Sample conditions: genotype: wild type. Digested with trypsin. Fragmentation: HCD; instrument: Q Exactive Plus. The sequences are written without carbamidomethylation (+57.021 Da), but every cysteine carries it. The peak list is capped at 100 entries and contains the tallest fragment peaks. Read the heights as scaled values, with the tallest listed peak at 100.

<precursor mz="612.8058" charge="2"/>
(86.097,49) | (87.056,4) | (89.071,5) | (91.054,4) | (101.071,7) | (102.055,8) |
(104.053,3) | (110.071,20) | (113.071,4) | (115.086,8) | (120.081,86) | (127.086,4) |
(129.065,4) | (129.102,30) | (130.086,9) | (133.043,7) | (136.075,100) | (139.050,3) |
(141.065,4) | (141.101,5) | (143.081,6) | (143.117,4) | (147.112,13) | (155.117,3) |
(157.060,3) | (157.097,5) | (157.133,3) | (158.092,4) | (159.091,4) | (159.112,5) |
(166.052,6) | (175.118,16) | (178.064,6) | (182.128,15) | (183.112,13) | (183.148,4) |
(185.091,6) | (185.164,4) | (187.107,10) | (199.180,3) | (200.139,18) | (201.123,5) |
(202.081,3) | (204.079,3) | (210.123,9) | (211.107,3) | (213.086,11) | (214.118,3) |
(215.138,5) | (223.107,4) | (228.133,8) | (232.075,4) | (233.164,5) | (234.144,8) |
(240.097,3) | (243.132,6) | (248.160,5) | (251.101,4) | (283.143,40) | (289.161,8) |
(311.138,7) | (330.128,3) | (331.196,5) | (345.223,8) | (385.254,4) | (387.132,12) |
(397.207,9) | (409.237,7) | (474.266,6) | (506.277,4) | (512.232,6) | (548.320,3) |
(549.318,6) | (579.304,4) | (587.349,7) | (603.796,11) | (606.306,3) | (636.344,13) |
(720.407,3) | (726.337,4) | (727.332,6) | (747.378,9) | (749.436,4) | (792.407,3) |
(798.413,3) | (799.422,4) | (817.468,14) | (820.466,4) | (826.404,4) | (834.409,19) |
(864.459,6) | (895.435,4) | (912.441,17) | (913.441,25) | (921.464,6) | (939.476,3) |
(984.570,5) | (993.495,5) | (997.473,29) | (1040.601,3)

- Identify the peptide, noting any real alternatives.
  QVYSCLEGLR
Certainty: 99%

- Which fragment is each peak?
  86.097: imm L/I; 101.071: a1; 102.055: imm E; 133.043: imm C(cam); 136.075: imm Y; 158.092: y1-NH3; 175.118: y1; 200.139: a2; 210.123: b2-H2O; 211.107: b2-NH3; 228.133: b2; 345.223: y3; 474.266: y4; 587.349: y5; 603.796: prec-H2O++; 747.378: y6; 834.409: y7; 997.473: y8

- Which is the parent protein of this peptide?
  Mitochondrial potassium channel (Ccdc51, Q3URS9), residues 307 to 316.